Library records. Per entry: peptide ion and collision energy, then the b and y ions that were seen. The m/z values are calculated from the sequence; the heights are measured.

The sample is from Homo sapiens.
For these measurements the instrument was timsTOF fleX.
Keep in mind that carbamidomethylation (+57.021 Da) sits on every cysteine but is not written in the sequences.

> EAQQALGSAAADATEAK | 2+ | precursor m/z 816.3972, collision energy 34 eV
329.146; 1000 [b3]
448.240; 223 [y4]
457.204; 194 [b4]
528.241; 553 [b5]
634.304; 466 [y6]
641.325; 845 [b6]
698.347; 223 [b7]
705.341; 622 [y7]
776.378; 612 [y8]
785.379; 369 [b8]
847.416; 903 [y9]
856.416; 252 [b9]
927.453; 408 [b10]
934.448; 553 [y10]
991.469; 864 [y11]
998.490; 311 [b11]
1104.553; 845 [y12]
1175.590; 748 [y13]
1285.602; 379 [b14]
1303.649; 194 [y14]

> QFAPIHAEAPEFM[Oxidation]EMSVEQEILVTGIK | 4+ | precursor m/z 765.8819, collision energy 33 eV
418.266; 400 [y4]
483.246; 867 [b9^2+]
517.334; 489 [y5]
531.772; 633 [b10^2+]
596.293; 1000 [b11^2+]
630.419; 600 [y6]
669.828; 622 [b12^2+]
743.503; 211 [y7]
872.545; 289 [y8]
916.903; 589 [b16^2+]
965.484; 200 [b9]
1129.646; 500 [y10]
1228.715; 611 [y11]

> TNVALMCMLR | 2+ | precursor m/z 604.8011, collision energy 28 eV
315.166; 524 [b3]
419.243; 476 [y3]
499.287; 286 [b5]
579.274; 437 [y4]
710.315; 492 [y5]
823.399; 1000 [y6]
894.436; 468 [y7]
993.504; 190 [y8]
1034.483; 349 [b9]

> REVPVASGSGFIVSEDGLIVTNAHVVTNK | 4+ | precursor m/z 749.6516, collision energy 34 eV
286.151; 144 [b2]
362.203; 345 [y3]
385.219; 231 [b3]
442.235; 224 [b9^2+]
461.272; 114 [y4]
470.746; 371 [b10^2+]
482.272; 212 [b4]
541.801; 235 [y10^2+]
544.280; 273 [b11^2+]
560.340; 258 [y5]
581.341; 140 [b5]
598.343; 394 [y11^2+]
600.822; 318 [b12^2+]
650.356; 208 [b13^2+]
652.378; 246 [b6]
683.396; 261 [y13^2+]
693.872; 151 [b14^2+]
697.399; 45 [y6]
739.410; 390 [b7]
740.910; 409 [y14^2+]
768.436; 80 [y7]
796.431; 333 [b8]
805.431; 451 [y15^2+]
848.947; 648 [y16^2+]
883.463; 140 [b9]
898.481; 1000 [y17^2+]
940.485; 746 [b10]
955.023; 189 [y18^2+]
957.502; 170 [b19^2+]
983.527; 269 [y9]
1028.557; 140 [y19^2+]
1057.068; 250 [y20^2+]
1057.560; 144 [b21^2+]
1082.595; 216 [y10]
1087.553; 125 [b11]
1100.584; 167 [y21^2+]
1129.095; 277 [y22^2+]
1195.679; 76 [y11]
1200.637; 216 [b12]
1299.706; 34 [b13]

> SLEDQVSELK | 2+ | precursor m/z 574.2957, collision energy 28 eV
260.197; 373 [y2]
330.166; 433 [b3]
476.271; 530 [y4]
573.251; 231 [b5]
575.340; 351 [y5]
672.320; 440 [b6]
703.398; 463 [y6]
759.352; 284 [b7]
818.425; 955 [y7]
888.395; 209 [b8]
947.468; 1000 [y8]
1060.552; 381 [y9]

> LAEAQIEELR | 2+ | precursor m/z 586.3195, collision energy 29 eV
288.203; 195 [y2]
314.171; 182 [b3]
385.208; 240 [b4]
417.246; 221 [y3]
513.267; 428 [b5]
546.288; 688 [y4]
659.372; 604 [y5]
787.431; 435 [y6]
858.468; 1000 [y7]
884.436; 286 [b8]
987.511; 520 [y8]
1058.548; 344 [y9]

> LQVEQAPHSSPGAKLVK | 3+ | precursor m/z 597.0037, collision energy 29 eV
341.218; 335 [b3]
470.261; 500 [b4]
596.346; 354 [y12^2+]
598.320; 500 [b5]
660.375; 1000 [y13^2+]
772.415; 494 [b15^2+]
838.460; 367 [y16^2+]
1120.647; 443 [y11]
1319.743; 70 [y13]

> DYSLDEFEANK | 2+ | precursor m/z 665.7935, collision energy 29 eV
332.193; 551 [y3]
366.130; 641 [b3]
461.235; 487 [y4]
479.214; 923 [b4]
594.241; 923 [b5]
608.304; 1000 [y5]
737.346; 744 [y6]
852.373; 718 [y7]
965.457; 654 [y8]
999.394; 333 [b8]
1052.490; 474 [y9]
1070.431; 218 [b9]

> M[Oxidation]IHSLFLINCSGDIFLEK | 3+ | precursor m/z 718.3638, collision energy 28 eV
276.155; 577 [y2]
389.239; 195 [y3]
485.218; 171 [b4]
486.273; 382 [b8^2+]
534.755; 1000 [y9^2+]
536.308; 415 [y4]
543.294; 756 [b9^2+]
591.777; 577 [y10^2+]
598.302; 342 [b5]
648.319; 252 [y11^2+]
649.392; 252 [y5]
666.826; 602 [b11^2+]
745.370; 342 [b6]
752.850; 585 [b13^2+]
764.419; 423 [y6]
821.440; 659 [y7]
858.454; 333 [b7]
882.926; 642 [b15^2+]
908.472; 81 [y8]
971.538; 528 [b8]
1068.503; 415 [y9]
1085.581; 293 [b9]
1182.546; 610 [y10]